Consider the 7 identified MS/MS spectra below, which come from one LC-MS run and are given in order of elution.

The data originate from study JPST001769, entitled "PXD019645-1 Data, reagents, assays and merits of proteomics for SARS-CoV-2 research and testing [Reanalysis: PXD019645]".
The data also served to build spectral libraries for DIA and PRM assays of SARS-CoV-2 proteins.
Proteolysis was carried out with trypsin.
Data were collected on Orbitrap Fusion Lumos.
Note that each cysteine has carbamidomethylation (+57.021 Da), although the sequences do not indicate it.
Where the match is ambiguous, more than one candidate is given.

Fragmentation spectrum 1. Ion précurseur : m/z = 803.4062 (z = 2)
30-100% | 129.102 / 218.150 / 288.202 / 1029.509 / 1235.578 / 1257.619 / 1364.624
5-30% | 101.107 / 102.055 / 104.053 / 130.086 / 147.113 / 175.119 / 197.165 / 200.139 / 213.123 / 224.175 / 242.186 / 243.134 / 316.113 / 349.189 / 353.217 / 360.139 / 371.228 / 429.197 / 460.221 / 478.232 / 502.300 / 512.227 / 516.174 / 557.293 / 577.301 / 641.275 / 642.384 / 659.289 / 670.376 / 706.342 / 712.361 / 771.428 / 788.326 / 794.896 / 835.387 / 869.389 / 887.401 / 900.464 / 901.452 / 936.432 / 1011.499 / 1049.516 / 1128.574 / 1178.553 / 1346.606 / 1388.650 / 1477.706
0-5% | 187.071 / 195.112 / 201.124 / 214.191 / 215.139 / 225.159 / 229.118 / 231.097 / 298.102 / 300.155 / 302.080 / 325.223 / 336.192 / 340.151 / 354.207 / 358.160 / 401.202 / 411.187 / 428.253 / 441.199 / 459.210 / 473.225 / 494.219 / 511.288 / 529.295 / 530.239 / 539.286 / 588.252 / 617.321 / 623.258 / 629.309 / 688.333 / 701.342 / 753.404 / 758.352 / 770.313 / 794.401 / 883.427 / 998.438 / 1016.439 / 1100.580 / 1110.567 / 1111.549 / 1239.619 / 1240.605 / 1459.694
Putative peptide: KLEGELTEEVEMAK (99%)
Modifications: none
Elemental formula: C68H116N16O26S
Calculated monoisotopic mass: 1604.7967 Da
Precursor neutral mass: 1604.798 Da
Order taken from the database: none
What each peak is:
101.107 a1+
102.055 E immonium
104.053 M immonium
129.102 y1-H2O+
130.086 y1-NH3+
147.113 y1+
187.071 int(EG)
200.139 y2-H2O+
201.124 y2-NH3+
214.191 a2+
215.139 int(LT)
218.150 y2+
224.175 b2-H2O+
225.159 b2-NH3+
229.118 int(EV)
231.097 int(TE)
242.186 b2+
243.134 int(LE)
298.102 int(EGE-H2O)
300.155 int(LEG)
316.113 int(EGE)
340.151 int(EEV-H2O)
349.189 y3+
353.217 b3-H2O+
358.160 int(EEV)
360.139 int(TEE)
371.228 b3+
401.202 int(GELT)
428.253 b4+
429.197 int(LEGE)
459.210 int(TEEV)
460.221 y4-H2O+
473.225 int(ELTE)
478.232 y4+
529.295 a5+
539.286 b5-H2O+
557.293 b5+
577.301 y5+
629.309 b11++
642.384 a6+
670.376 b6+
688.333 y6-H2O+
706.342 y6+
771.428 b7+
794.401 prec-H2O++
794.896 prec-NH3++
835.387 y7+
900.464 b8+
936.432 y8+
1011.499 b9-H2O+
1029.509 b9+
1049.516 y9+
1100.580 a10+
1110.567 b10-H2O+
1111.549 b10-NH3+
1128.574 b10+
1178.553 y10+
1235.578 y11+
1257.619 b11+
1346.606 y12-H2O+
1364.624 y12+
1388.650 b12+
1459.694 b13+
1477.706 y13+

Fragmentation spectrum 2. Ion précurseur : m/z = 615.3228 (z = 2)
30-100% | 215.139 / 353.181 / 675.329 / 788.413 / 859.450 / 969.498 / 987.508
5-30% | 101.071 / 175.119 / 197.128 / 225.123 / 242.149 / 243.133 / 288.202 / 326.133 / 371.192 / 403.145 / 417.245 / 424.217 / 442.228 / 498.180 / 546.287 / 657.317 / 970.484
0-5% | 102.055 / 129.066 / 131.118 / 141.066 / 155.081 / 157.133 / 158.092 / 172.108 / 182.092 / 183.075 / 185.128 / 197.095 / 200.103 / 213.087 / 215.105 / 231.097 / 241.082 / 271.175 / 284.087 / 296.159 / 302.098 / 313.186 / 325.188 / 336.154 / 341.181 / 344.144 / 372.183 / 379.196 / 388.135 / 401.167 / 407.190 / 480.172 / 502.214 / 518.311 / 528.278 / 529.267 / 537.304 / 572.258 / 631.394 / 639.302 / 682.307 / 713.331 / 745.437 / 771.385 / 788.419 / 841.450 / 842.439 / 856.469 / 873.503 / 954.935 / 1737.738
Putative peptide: ELQALEEELR (99%)
Modifications: none
Elemental formula: C52H88N14O20
Calculated monoisotopic mass: 1228.6299 Da
Precursor neutral mass: 1228.631 Da
Order taken from the database: E1-L2
What each peak is:
101.071 Q immonium
102.055 a1+
157.133 int(AL-CO)
158.092 y1-NH3+
172.108 int(QA-CO)
175.119 y1+
185.128 int(AL)
200.103 int(QA)
215.139 a2+
225.123 b2-H2O+
242.149 int(LQ)
243.133 b2+
271.175 y2-NH3+
288.202 y2+
313.186 int(LQA)
353.181 b3-H2O+
371.192 b3+
388.135 int(EEE)
417.245 y3+
424.217 b4-H2O+
442.228 b4+
528.278 y4-H2O+
537.304 b5-H2O+
546.287 y4+
657.317 y5-H2O+
675.329 y5+
771.385 y6-NH3+
788.413 y6+
859.450 y7+
969.498 y8-H2O+
970.484 y8-NH3+
987.508 y8+

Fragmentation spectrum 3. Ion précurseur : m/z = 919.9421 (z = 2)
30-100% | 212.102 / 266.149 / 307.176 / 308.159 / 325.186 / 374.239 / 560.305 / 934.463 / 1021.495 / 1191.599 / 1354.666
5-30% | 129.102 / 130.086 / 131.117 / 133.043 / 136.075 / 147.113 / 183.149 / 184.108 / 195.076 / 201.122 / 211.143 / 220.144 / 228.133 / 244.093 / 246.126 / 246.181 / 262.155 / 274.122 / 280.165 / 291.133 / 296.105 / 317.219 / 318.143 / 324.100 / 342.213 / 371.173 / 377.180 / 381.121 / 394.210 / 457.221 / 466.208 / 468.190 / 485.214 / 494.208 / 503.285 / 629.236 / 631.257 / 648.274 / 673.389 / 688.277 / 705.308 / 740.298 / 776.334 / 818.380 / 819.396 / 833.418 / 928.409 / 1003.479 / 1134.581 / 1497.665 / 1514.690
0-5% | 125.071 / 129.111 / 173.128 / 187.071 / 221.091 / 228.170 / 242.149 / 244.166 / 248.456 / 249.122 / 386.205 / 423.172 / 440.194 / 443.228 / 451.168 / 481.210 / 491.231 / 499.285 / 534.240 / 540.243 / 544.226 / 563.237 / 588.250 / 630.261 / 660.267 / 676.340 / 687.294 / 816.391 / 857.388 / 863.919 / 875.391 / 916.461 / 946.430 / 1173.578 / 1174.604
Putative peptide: NPLCYGLSTCLGEGAVK (99%)
Modifications: only the fixed ones
Elemental formula: C78H127N21O26S2
Calculated monoisotopic mass: 1837.8703 Da
Precursor neutral mass: 1837.870 Da
Order taken from the database: N1-P2
What each peak is:
129.102 y1-H2O+
130.086 y1-NH3+
133.043 C(cam) immonium
136.075 Y immonium
147.113 y1+
173.128 int(LS-CO)
183.149 int(PL-CO)
184.108 a2+
187.071 int(GE)
195.076 b2-NH3+
201.122 int(LS)
211.143 int(PL)
212.102 b2+
221.091 int(YG)
228.133 int(GAV)
228.170 y2-H2O+
244.093 int(GEG)
246.126 int(LC-CO)
246.181 y2+
274.122 int(LC)
296.105 int(CY-CO)
307.176 b3-H2O+
308.159 b3-NH3+
317.219 y3+
324.100 int(CY)
325.186 b3+
371.173 int(PLC)
374.239 y4+
381.121 int(CYG)
457.221 a4+
468.190 b4-NH3+
485.214 b4+
494.208 int(LCYG)
503.285 y5+
534.240 int(PLCY)
560.305 y6+
630.261 b5-H2O+
631.257 b5-NH3+
648.274 b5+
673.389 y7+
687.294 b6-H2O+
688.277 b6-NH3+
705.308 b6+
816.391 y8-NH3+
818.380 b7+
833.418 y8+
916.461 y9-H2O+
934.463 y9+
1003.479 y10-H2O+
1021.495 y10+
1134.581 y11+
1173.578 y12-H2O+
1191.599 y12+
1354.666 y13+
1497.665 y14-NH3+
1514.690 y14+

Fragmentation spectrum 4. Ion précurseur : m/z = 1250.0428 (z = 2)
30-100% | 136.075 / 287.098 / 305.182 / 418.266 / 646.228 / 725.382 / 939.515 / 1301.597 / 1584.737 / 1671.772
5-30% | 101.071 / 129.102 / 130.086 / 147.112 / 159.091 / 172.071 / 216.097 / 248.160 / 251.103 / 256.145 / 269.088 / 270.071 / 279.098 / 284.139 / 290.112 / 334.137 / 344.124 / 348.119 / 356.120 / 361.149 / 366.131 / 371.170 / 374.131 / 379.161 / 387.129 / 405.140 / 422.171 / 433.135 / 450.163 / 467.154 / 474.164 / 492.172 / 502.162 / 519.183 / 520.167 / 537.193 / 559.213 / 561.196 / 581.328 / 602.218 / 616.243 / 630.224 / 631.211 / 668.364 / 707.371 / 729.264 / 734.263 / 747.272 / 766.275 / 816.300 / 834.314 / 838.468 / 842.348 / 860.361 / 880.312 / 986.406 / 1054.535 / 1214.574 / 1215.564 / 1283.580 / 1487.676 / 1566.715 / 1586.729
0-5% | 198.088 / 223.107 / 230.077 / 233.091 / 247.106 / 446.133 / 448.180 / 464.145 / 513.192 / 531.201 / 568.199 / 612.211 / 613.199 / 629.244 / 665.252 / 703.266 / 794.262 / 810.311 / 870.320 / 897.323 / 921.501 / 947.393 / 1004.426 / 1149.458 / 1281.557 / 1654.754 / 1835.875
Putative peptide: GNDYSQYSPWSCDTIGSYIGTK (99%)
Modifications: only the fixed ones
Elemental formula: C109H155N27O39S
Calculated monoisotopic mass: 2498.0696 Da
Precursor neutral mass: 2498.071 Da
Order taken from the database: G1-N2
What each peak is:
101.071 Q immonium
129.102 y1-H2O+
130.086 y1-NH3+
136.075 Y immonium
147.112 y1+
159.091 W immonium
172.071 b2+
198.088 int(SQ-H2O)
216.097 int(SQ)
223.107 int(YS-CO)
230.077 int(ND)
233.091 int(YS-H2O)
248.160 y2+
251.103 int(YS)
256.145 int(PW-CO)
269.088 b3-H2O+
270.071 b3-NH3+
279.098 int(DY)
284.139 int(PW)
287.098 b3+
305.182 y3+
348.119 int(DYS-H2O)
361.149 int(YSQ-H2O)
366.131 int(DYS)
371.170 int(SPW)
379.161 int(YSQ)
418.266 y4+
433.135 b4-NH3+
450.163 b4+
464.145 int(SCDT)
519.183 b5-H2O+
520.167 b5-NH3+
531.201 int(PWSC)
537.193 b5+
581.328 y5+
646.228 int(PWSCD)
665.252 b6+
668.364 y6+
707.371 y7-H2O+
725.382 y7+
747.272 int(PWSCDT)
810.311 b7-H2O+
838.468 y8+
921.501 y9-H2O+
939.515 y9+
1054.535 y10+
1214.574 y11+
1283.580 y12-H2O+
1301.597 y12+
1487.676 y13+
1566.715 y14-H2O+
1584.737 y14+
1654.754 y15-NH3+
1671.772 y15+

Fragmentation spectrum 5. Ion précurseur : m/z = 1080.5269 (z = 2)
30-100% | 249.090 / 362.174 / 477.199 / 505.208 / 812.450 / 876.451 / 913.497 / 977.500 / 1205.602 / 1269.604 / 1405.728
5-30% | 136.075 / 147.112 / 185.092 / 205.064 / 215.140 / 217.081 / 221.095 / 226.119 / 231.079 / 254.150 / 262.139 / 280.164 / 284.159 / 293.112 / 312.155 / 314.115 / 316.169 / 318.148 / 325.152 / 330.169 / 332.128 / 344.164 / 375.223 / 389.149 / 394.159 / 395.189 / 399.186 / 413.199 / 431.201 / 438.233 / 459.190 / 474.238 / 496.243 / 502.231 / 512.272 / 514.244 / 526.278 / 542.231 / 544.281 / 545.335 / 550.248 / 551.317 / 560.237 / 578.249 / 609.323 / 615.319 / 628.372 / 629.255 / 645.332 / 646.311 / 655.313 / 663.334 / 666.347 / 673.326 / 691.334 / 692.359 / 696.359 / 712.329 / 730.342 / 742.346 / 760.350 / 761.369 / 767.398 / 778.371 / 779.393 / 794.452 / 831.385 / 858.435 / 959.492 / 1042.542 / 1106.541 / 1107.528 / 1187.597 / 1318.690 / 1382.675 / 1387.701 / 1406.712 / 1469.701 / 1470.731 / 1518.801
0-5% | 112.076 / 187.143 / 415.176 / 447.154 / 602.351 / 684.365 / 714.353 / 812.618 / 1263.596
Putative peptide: M[Oxidation]TLDTLSIYETPSM[Oxidation]GLLDK (99%)
Modifications: oxidation on M1 and oxidation on M14
Elemental formula: C93H154N20O34S2
Calculated monoisotopic mass: 2159.0378 Da
Precursor neutral mass: 2159.039 Da
Order taken from the database: M1-T2, G15-L16
What each peak is:
136.075 Y immonium
147.112 y1+
185.092 b2-CH4SO+
187.143 int(TL-CO)
205.064 int(M[Oxidation]G)
215.140 int(TL)
217.081 int(DT)
221.095 a2+
231.079 b2-H2O+
249.090 b2+
262.139 y2+
293.112 int(YE)
314.115 int(PSM[Oxidation]-H2O)
318.148 int(M[Oxidation]GL)
332.128 int(PSM[Oxidation])
344.164 b3-H2O+
362.174 b3+
375.223 y3+
389.149 int(PSM[Oxidation]G)
394.159 int(YET)
459.190 b4-H2O+
477.199 b4+
502.231 int(PSM[Oxidation]GL)
545.335 y5+
560.237 b5-H2O+
578.249 b5+
615.319 int(PSM[Oxidation]GLL)
663.334 a6+
673.326 b6-H2O+
691.334 b6+
692.359 y6+
760.350 b7-H2O+
778.371 b7+
779.393 y7+
812.450 y8-CH4SO+
858.435 y8-H2O+
876.451 y8+
913.497 y9-CH4SO+
959.492 y9-H2O+
977.500 y9+
1042.542 y10-CH4SO+
1106.541 y10+
1205.602 y11-CH4SO+
1269.604 y11+
1318.690 y12-CH4SO+
1382.675 y12+
1469.701 y13+
1518.801 y14-CH4SO+

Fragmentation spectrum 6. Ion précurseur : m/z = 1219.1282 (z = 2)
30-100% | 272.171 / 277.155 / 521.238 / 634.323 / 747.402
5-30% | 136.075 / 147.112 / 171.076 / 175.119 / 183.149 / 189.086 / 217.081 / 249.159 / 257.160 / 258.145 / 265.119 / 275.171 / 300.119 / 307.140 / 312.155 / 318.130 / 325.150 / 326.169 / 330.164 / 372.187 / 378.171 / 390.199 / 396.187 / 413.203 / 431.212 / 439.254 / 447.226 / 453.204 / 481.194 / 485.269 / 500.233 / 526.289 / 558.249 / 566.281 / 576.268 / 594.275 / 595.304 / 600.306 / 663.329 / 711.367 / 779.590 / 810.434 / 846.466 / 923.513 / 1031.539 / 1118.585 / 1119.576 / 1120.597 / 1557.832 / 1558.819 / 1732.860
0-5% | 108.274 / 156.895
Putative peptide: LYTSEISSPIDISGQVILMDQK (99%)
Modifications: none
Elemental formula: C107H177N25O37S
Calculated monoisotopic mass: 2436.2458 Da
Precursor neutral mass: 2436.242 Da
Order taken from the database: L1-Y2, T3-E5, I6-I12, S13-Q15
What each peak is:
136.075 Y immonium
147.112 y1+
249.159 a2+
257.160 y2-H2O+
258.145 y2-NH3+
275.171 y2+
277.155 b2+
300.119 int(TSE-H2O)
312.155 int(SEI-H2O)
318.130 int(TSE)
326.169 int(PID)
330.164 int(SEI)
372.187 y3-H2O+
390.199 y3+
413.203 int(SPID)
431.212 int(TSEI)
439.254 int(PIDI)
447.226 b4-H2O+
481.194 int(YTSE)
521.238 y4+
526.289 int(PIDIS)
566.281 a5+
576.268 b5-H2O+
594.275 b5+
634.323 y5+
747.402 y6+
846.466 y7+
1118.585 y10+

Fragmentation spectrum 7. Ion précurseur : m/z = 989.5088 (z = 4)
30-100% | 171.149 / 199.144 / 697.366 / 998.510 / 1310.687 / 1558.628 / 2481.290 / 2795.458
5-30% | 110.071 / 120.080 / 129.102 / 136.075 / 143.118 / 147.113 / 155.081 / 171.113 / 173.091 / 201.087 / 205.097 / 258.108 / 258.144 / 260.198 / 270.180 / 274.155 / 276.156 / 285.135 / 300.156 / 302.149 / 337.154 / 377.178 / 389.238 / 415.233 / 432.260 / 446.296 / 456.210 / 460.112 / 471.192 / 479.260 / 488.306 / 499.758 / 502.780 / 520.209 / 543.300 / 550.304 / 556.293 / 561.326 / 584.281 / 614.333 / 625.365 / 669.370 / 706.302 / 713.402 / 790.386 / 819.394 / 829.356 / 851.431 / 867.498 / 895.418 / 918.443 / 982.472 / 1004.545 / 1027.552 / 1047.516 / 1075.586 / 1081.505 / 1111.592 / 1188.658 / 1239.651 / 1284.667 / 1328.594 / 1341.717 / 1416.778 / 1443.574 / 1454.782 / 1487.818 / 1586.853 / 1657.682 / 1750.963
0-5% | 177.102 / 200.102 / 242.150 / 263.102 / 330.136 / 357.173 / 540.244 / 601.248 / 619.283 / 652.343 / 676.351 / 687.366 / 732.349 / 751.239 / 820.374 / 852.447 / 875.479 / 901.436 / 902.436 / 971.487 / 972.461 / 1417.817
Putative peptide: VVAEGFDSANGINISPDDKYIYVADILAHEIHVLEK (99%)
Modifications: none
Elemental formula: C179H276N44O57
Calculated monoisotopic mass: 3954.0051 Da
Precursor neutral mass: 3954.006 Da
Order taken from the database: E4-G11, N13-I14, P16-I21, Y22-V23, D25-I26, E30-I31
What each peak is:
110.071 H immonium
120.080 F immonium
129.102 y1-H2O+
136.075 Y immonium
147.113 y1+
171.149 a2+
199.144 b2+
258.108 int(AEG)
258.144 y2-H2O+
270.180 b3+
276.156 y2+
300.156 int(VAE)
357.173 int(VAEG)
389.238 y3+
456.210 int(PDDK)
479.260 int(EIHV)
488.306 y4+
502.780 y8++
625.365 y5+
867.498 y7+
875.479 y15++
1004.545 y8+
1075.586 y9+
1188.658 y10+
1284.667 y22++
1416.778 y12+
1454.782 y25++
1487.818 y13+
2481.290 y21+
2795.458 y24+